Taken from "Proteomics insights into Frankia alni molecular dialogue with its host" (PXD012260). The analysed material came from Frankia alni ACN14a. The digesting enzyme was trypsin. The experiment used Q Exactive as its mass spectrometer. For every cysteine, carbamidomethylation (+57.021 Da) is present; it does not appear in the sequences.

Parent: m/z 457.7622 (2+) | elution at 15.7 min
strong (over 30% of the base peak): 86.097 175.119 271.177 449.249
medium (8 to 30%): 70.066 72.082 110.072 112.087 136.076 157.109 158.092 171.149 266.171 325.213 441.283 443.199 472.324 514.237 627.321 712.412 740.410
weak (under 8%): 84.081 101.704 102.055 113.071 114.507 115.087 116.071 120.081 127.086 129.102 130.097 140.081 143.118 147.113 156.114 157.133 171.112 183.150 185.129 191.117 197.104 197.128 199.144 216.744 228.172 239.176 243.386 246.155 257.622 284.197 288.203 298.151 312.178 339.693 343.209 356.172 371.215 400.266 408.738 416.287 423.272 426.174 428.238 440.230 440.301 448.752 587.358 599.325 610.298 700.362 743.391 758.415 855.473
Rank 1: RGNDALLR
Match probability: 0.99
Competing matches: none
Modified residues: none | Molecular formula: C37H67N15O12 | Theoretical neutral mass: 913.5094 Da | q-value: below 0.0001 | Organism: Frankia alni | Measured neutral mass: 913.510 Da | Order not shown by the fragments: G2-D4
Ion assignments:
- 86.10: imm L/I
- 112.09: imm R-NH3
- 157.11: y1-H2O
- 157.13: int(AL-CO)
- 158.09: y1-NH3
- 175.12: y1
- 185.13: int(AL)
- 197.10: b2-NH3
- 257.62: b5^2
- 271.18: y2-NH3
- 288.20: y2
- 426.17: b4-NH3
- 443.20: b4
- 448.75: precursor-H2O^2
- 449.25: precursor-NH3^2
- 472.32: y4
- 514.24: b5
- 599.33: a6
- 610.30: b6-NH3
- 627.32: b6
- 712.41: a7
- 740.41: b7
- 758.42: y7